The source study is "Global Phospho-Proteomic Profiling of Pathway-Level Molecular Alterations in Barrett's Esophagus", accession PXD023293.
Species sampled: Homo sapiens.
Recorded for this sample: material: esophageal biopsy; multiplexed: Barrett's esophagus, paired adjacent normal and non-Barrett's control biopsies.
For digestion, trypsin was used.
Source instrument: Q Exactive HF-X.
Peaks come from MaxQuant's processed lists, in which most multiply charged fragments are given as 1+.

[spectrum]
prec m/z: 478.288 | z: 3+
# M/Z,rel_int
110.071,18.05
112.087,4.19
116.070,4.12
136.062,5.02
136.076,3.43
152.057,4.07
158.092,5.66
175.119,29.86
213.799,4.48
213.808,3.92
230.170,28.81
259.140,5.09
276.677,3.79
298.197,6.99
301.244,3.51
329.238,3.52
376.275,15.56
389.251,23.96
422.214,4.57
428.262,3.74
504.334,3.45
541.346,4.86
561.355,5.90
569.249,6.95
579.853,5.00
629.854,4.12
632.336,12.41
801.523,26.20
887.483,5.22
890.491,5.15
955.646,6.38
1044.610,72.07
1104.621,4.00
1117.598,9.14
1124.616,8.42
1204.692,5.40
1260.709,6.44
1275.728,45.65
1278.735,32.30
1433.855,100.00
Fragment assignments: y1 (175.119), y3 (389.251), y5 (632.336), y7 (1104.621), b1 (329.238), b3 (801.523), b5 (1044.610), y1-NH3 (158.092), y2-NH3 (259.140), a1 (301.244), Imm-R-NH3 (112.087), cleaved tag (230.170)
Candidates:
  (tmt)-VK(tmt)DQDITR	probable
Modified residues: a TMT 6/10/11-plex tag on the N-terminus and a TMT 6/10/11-plex tag on K2
Chemical formula: C56[13C]8H111N15[15N]2O19
Monoisotopic mass: 1431.8451 Da
Matched intensity: 40%
Bonds covered: 4 of 7
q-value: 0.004
Protein: Desmoplakin (DSP, P15924)
Location: 1551-1558
Cleavage: one end was not made by the enzyme
Order not fixed by the main ion series: K2-D3, Q4-D5, I6-T7